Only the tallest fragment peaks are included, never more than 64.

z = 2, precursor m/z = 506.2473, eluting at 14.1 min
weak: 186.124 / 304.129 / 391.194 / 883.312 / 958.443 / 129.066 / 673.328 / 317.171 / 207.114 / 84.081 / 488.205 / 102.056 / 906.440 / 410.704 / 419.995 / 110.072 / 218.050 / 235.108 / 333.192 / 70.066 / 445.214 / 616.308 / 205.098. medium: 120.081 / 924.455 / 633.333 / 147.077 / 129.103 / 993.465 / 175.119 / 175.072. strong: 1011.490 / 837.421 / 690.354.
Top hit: SSFGKNSER
Confidence: near certain
Not ruled out: none found
Modifications: none; Monoisotopic mass: 1010.4781 Da; Error: +1.9 ppm; Intensity explained: 90%; Bonds covered: 6 of 8; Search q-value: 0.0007; Stretches of unproven order: K5-N6, S7-E8
Explained peaks: y(1) 175.119, y(3) 391.194, y(5) 633.333, y(5)(2+) 317.171, y(6) 690.354, y(7) 837.421, y(8) 924.455, b(2) 175.072, y(4)-17 488.205, y(5)-17 616.308, y(6)-17 673.328, y(7)-17(2+) 410.704, y(8)-18 906.440, b(3)-18 304.129, a(2) 147.077, p 1011.490, internal GK 186.124, internal FG 205.098, internal SF-28 207.114, internal SF 235.108, internal FGK 333.192, imm. K-17 84.081, imm. E 102.056, imm. F 120.081

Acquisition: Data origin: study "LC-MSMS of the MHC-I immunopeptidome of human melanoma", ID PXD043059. The sample analysed here came from Homo sapiens. Sample conditions: extract: MHC class I immunoprecipitated peptides. The samples were not digested with a protease. MS/MS acquired on orbitrap.